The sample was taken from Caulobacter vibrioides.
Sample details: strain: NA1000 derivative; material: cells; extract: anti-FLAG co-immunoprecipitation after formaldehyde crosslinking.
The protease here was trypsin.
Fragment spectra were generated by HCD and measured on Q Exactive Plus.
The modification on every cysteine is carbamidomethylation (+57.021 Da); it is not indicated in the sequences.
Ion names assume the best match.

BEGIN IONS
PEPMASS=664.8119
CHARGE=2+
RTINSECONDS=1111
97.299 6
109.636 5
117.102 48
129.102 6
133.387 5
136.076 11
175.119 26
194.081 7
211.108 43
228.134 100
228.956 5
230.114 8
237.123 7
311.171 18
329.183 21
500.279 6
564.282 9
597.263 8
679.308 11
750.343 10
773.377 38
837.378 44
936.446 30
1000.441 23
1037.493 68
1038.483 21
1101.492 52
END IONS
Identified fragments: 175.119: y1 +R, 564.282: y4 +EM[Oxidation]I, 679.308: y5 +D, 750.343: y6 +A, 837.378: y7 +S, 1000.441: y8 +Y, 1101.492: y9 +T, 228.134: b2 +VQ, 329.183: b3 +T, 773.377: y7-CH4SO, 936.446: y8-CH4SO, 1037.493: y9-CH4SO, 211.108: b2-NH3, 311.171: b3-H2O, 230.114: int QT, 136.076: immonium Y
Shortlist:
  VQTYSADEM[Oxidation]IR: near certain, 99%
Modified residues: oxidation on M9 | Molecular formula: C55H89N15O21S | Share of listed intensity explained: 80% | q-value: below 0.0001 | Protein's organism: Caulobacter vibrioides | Residues the ladder does not order: V1-Q2, E8-I10